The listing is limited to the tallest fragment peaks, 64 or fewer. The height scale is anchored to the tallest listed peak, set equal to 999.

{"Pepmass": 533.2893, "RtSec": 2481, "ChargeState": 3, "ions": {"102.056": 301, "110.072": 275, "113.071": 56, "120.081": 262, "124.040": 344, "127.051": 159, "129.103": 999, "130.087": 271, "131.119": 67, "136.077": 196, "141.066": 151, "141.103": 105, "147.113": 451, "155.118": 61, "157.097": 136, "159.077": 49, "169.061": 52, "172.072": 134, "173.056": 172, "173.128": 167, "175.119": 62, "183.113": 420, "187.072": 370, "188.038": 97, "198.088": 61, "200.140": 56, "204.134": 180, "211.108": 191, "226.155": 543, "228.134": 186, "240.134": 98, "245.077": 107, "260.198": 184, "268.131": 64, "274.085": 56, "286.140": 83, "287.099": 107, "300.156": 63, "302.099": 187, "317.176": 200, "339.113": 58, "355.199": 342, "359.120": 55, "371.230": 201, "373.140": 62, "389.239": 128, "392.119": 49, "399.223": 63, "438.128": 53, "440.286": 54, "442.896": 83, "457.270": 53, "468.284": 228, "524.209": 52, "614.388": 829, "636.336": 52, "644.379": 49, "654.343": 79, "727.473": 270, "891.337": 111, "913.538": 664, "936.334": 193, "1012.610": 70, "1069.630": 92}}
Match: LNGDEGVGELPKELK 0.99
Molecular formula: C69H116N18O25
Precursor error: +6.4 ppm
Backbone bonds with an ion: 9 of 14
Order taken from the database: L1-N2, G3-E5, G8-E9, P11-K12
Ion assignments: y1-H2O = 129.103; y5 = 614.388; y8 = 913.538; y1 = 147.113; PKE internal = 355.199; E immonium = 102.056; y1-NH3 = 130.087; y6 = 727.473; ELPK internal = 468.284; y3-H2O = 371.230; b2-NH3 = 211.108; GDE internal = 302.099; b2 = 228.134; y2 = 260.198; y3 = 389.239; NGD internal = 287.099; y10 = 1069.630; EGV internal = 286.140; y9 = 1012.610; b3-NH3 = 268.131; GEL internal = 300.156; VGEL internal = 399.223; a2 = 200.140; GDEG internal = 359.120; y8 2+ = 457.270

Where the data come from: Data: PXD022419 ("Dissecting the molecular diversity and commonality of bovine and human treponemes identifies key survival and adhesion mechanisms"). Sample conditions: material: cell pellet. For digestion, trypsin was used. The spectra were recorded on Q Exactive.